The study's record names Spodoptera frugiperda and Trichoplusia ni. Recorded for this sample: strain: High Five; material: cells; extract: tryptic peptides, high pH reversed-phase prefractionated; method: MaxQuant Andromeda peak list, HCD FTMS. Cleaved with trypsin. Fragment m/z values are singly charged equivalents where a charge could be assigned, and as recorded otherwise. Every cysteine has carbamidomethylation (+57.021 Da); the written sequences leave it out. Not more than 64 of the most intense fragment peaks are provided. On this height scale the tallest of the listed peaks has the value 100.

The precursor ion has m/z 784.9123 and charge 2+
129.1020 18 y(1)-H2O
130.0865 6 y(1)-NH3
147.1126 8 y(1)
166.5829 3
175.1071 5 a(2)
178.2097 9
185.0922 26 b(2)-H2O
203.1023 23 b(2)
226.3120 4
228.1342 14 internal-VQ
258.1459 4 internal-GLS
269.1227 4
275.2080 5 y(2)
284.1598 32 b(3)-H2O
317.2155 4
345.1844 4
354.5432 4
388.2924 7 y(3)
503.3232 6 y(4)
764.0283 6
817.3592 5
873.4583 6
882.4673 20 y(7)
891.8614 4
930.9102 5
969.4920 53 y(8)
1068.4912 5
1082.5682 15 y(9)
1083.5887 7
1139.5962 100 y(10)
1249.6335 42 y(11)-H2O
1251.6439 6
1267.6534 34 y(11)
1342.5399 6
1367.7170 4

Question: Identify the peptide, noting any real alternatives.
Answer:
1. TTVQGLSSEYDLKK [0.99]

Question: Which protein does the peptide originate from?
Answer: Eukaryotic translation initiation factor eIF1 (LOC118278568, A0A2H1W5E9, Spodoptera frugiperda), residues 42 to 55.

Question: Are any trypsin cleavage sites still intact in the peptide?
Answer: The sequence shows 1: after K13.

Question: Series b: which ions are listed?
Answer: b2.